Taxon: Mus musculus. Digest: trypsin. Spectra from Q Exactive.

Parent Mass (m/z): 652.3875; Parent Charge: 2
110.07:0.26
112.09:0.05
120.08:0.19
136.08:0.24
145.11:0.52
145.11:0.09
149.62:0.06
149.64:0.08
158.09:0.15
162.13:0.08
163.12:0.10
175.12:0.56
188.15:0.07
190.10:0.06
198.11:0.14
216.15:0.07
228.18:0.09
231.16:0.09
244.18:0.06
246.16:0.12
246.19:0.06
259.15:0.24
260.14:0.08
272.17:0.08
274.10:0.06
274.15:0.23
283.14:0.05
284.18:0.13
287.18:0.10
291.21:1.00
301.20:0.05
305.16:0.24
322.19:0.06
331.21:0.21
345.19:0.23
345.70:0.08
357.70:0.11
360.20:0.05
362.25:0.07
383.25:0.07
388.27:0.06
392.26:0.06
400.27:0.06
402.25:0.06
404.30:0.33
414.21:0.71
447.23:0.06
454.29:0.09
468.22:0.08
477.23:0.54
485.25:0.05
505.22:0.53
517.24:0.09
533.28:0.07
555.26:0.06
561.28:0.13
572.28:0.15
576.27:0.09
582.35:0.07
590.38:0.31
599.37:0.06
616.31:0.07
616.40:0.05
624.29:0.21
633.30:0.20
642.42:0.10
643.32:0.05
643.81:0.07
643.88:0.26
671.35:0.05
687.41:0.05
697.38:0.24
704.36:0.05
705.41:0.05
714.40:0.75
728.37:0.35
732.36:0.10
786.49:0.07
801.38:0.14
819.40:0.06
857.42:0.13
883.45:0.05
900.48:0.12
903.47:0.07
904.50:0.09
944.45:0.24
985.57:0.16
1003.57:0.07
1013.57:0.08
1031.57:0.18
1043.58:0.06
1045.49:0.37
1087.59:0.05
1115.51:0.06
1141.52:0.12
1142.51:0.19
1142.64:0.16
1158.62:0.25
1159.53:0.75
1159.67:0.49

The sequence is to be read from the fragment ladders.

For precursor m/z 652.3875 and charge 2+: neutral mass 1302.760 Da.

y series | from C-terminus | start H2O + H+ (19.018):
y1 291.21: +272.19 = K(+144.10)
y2 404.30: +113.09 = L/I
y3 590.38: +186.08 = W
y4 705.41: +115.03 = D
y6 904.50: +199.09 = a mass that would fit A + Q
y7 1003.57: +99.07 = V
Gap from the last y ion to MH+: 300.20 = R with the terminal +144.10

Here is the b series, read from the N-terminus and starting from a proton (1.007):
b? 599.37: +598.36 = an open gap
b? 714.40: +115.03 = D
b? 900.48: +186.08 = W
b? 1013.57: +113.09 = L/I
Step from the final b ion to the whole peptide (MH+ - H2O): 272.19 = K(+144.10)

Combined: [iTRAQ4plex]-RV(199.09 Da)DWLK[iTRAQ4plex]. These steps give only the mass of each gap. Read L as L or I.

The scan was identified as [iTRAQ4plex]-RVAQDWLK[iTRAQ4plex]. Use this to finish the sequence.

199.09 Da is AQ, whose residues add up to 199.096.
Whole peptide: calculated 1302.765 Da, measured 1302.760.

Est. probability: 0.98
Labelled peaks: imm. R-NH3 112.09, tag ion 145.11, y1 291.21, b5^2 357.70, b2-NH3 383.25, y2 404.30, b3-NH3 454.29, b4-NH3 582.35, y3 590.38, b4 599.37, precursor-NH3^2 643.88, b5-NH3 697.38, y4 705.41, b5 714.40, b6-NH3 883.45, b6 900.48, y6 904.50, a7 985.57, y7 1003.57, b7 1013.57